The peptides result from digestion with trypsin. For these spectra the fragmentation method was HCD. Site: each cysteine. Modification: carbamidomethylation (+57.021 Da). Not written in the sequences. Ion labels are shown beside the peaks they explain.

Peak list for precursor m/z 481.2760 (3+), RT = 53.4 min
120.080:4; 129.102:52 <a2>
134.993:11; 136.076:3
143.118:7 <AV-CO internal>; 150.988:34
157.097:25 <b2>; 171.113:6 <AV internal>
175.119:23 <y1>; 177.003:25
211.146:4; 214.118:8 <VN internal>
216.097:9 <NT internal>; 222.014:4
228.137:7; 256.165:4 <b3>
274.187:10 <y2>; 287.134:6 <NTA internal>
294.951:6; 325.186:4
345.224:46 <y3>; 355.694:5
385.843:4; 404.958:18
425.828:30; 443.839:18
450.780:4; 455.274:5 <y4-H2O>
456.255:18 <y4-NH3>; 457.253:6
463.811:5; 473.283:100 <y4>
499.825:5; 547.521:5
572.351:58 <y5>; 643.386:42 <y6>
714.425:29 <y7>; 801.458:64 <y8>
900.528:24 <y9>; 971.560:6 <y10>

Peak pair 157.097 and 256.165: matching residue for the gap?
The separation is 99.068, consistent with valine (V) at residue mass 99.068.

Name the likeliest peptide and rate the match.
  GVVNTAVSAAVQAVR, 99%

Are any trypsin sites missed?
No, none.

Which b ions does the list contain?
b2 and b3.

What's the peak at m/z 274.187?
m/z: 274.187 | Ion: y2 | Description: the last 2 residues (VR), charge 1+

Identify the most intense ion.
The identity of the m/z 473.283 peak is y4: the last 4 residues (QAVR), charge 1+.